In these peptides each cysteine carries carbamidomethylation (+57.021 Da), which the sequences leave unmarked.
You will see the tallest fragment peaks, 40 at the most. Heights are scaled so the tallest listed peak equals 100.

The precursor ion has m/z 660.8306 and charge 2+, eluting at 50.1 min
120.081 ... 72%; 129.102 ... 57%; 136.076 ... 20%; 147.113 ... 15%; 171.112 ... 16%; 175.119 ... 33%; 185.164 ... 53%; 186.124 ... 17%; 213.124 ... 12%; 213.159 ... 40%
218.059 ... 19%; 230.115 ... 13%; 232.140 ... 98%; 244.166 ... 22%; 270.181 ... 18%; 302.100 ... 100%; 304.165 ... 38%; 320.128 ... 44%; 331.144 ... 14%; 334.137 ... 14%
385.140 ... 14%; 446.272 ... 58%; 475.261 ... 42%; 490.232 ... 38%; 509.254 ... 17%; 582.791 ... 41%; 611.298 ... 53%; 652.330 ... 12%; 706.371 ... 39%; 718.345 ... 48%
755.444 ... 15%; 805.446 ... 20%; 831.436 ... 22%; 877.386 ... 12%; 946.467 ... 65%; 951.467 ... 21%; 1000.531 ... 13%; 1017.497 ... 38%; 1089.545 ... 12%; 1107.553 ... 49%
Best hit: VGFADIQDKDGR, confident, 99%
Modified residues: none
Calculated monoisotopic mass: 1319.6470 Da
Precursor mass error: -0.3 ppm
Matched intensity: 50%
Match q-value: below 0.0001
Residues the ladder does not order: Q7-D8, K9-D10
Peaks accounted for: y1+ 175.119 | y2+ 232.140 | y4+ 475.261 | y6+ 718.345 | y7+ 831.436 | y8+ 946.467 | y9+ 1017.497 | y9++ 509.254 | y10++ 582.791 | y11++ 611.298 | b3+ 304.165 | b5+ 490.232 | a2+ 129.102 | precursor-NH3++ 652.330 | Imm-F 120.081

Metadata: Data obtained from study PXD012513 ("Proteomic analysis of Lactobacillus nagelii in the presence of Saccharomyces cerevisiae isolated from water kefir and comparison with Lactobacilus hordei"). Experimental condition: organism: Liquorilactobacillus hordei; strain: TMW 1.1822; material: whole culture cells; treatment: none (single culture); time: 10 hour; medium: water kefir medium. Protein digestion was performed with trypsin. Measured on Q Exactive HF (HCD).